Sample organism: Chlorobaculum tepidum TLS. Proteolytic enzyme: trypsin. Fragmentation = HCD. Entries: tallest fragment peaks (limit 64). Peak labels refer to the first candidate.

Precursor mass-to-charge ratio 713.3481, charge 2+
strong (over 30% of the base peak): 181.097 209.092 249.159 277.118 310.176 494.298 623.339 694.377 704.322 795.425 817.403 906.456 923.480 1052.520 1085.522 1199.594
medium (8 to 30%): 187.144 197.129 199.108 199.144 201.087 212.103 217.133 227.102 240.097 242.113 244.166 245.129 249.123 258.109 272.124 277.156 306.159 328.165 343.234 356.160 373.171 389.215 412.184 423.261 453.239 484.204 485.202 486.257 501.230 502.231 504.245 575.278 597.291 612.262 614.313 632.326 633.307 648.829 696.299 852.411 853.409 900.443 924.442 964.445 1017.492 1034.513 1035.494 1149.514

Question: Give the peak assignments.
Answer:
* 310.18 = y2
* 423.26 = y3
* 494.30 = y4
* 623.34 = y5
* 694.38 = y6
* 795.43 = y7
* 923.48 = y8
* 1052.52 = y9
* 1199.59 = y10
* 648.83 = y11^2+
* 227.10 = b2
* 389.22 = y7-H2O^2+
* 906.46 = y8-NH3
* 453.24 = y8-H2O^2+
* 1034.51 = y9-H2O
* 1035.49 = y9-NH3
* 209.09 = b2-H2O
* 356.16 = b3-H2O
* 485.20 = b4-H2O
* 199.11 = a2
* 201.09 = int. AE
* 217.13 = int. PF-CO
* 240.10 = int. EQ-H2O
* 245.13 = int. PF
* 249.12 = int. FE-CO
* 249.16 = int. LY-CO
* 258.11 = int. EQ
* 272.12 = int. AEA
* 277.12 = int. FE
* 277.16 = int. LY
* 373.17 = int. TAEA
* 502.23 = int. PFEQ

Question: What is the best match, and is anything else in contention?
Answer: EPFEQTAEALYK 0.99

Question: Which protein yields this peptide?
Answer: Protein translocase subunit SecA (secA, Q8KD18), residues 843 to 854.